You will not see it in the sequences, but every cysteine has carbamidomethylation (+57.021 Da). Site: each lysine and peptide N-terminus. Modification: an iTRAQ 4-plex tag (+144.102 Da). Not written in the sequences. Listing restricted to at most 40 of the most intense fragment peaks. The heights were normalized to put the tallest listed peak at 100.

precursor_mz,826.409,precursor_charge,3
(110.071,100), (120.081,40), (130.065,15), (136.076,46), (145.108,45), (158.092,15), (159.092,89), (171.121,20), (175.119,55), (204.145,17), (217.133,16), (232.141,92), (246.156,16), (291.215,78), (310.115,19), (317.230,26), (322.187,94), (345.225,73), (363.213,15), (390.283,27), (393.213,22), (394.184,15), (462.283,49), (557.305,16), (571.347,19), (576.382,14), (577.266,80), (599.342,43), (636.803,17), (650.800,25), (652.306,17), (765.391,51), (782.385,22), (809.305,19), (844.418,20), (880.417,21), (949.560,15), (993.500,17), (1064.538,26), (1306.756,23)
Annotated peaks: H immonium 110.071, F immonium 120.081, tag ion 145.108, y1-NH3 158.092, y1 175.119, a1 204.145, b1 232.141, int(HGD) 310.115, a2 317.230, y2 322.187, b2 345.225, b4 557.305, b10++ 577.266, b11++ 650.800, y6 652.306, y7 765.391, b7 844.418, y8 880.417, y9 993.500, y10 1064.538
Sequence: SIPDGTEHGDFLALDLGGTN[+0.9840]FR [high, 98%]
Mods: deamidation on N20
Molecular formula: C106[13C]3H165N28[15N]O37
Calculated mass: 2476.1992 Da
Share of listed intensity explained: 59%
Bond coverage: 13 of 21
Taxon: Mus musculus
Measured neutral mass: 2476.205 Da
Order not fixed by the main ion series: P3-D4, G5-E7, H8-D10, G17-N20

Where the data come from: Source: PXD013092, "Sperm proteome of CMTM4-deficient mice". Organism(s): Mus musculus. Sample details: material: sperm; itraq mix: Cmtm4 knockout and wild type. Peptides were produced with trypsin as the protease. The experiment used Q Exactive as its mass spectrometer.